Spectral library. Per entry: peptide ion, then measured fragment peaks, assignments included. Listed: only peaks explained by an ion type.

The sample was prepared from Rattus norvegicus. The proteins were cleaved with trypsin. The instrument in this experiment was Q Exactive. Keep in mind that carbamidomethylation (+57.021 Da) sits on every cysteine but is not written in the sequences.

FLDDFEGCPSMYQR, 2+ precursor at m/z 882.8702
136.075 7 imm. Y
175.118 22 y1
233.165 50 a2
261.159 16 b2
277.118 5 int FE
303.177 8 y2
344.146 9 int LDD
376.188 15 b3
378.129 10 int DDF
463.216 7 a4
466.243 7 y3
491.217 15 b4
507.172 6 int DDFE
781.364 100 y6
941.397 10 y7
998.421 72 y8
1127.452 50 y9
1274.530 29 y10
1389.581 12 y11
1504.579 59 y12
Estimated probability: 0.99

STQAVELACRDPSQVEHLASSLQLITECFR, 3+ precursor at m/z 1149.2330
249.097 3 int EH-H2O
251.148 3 int HL
267.109 3 int EH
299.135 5 b3-H2O
317.146 4 b3
370.172 4 b4-H2O
380.193 3 int EHL
388.182 17 b4
482.217 6 y3
487.251 5 b5
616.295 4 b6
678.323 4 int PSQVEH
712.306 15 y5
825.394 10 y6
837.933 5 y14 2+
938.478 10 y7
1011.475 9 b18 2+
1066.529 15 y8
1116.551 3 b10
1179.614 11 y9
1231.573 40 b11
1266.659 14 y10
1353.685 36 y11
1407.681 4 y12-NH3
1424.718 83 y12
1537.801 37 y13
1642.764 4 b15
1674.865 15 y14
1771.816 41 b16
3445.676 100 prec
Estimated probability: 0.99

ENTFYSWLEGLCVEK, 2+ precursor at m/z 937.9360
129.102 9 y1-H2O
136.075 24 imm. Y
147.112 11 y1
159.091 11 imm. W
216.099 14 a2
221.129 16 int TF-CO
226.082 24 b2-H2O
244.093 33 b2
249.124 13 int TF
258.144 22 y2-H2O
327.129 81 b3-H2O
331.143 10 int GLC
345.142 35 b3
375.226 15 y3
389.151 8 int CVE
474.200 28 b4-H2O
535.253 68 y4
648.337 16 y5
705.363 68 y6
834.401 52 y7
947.489 71 y8
1133.570 35 y9
1220.595 100 y10
1383.659 83 y11
Estimated probability: 0.99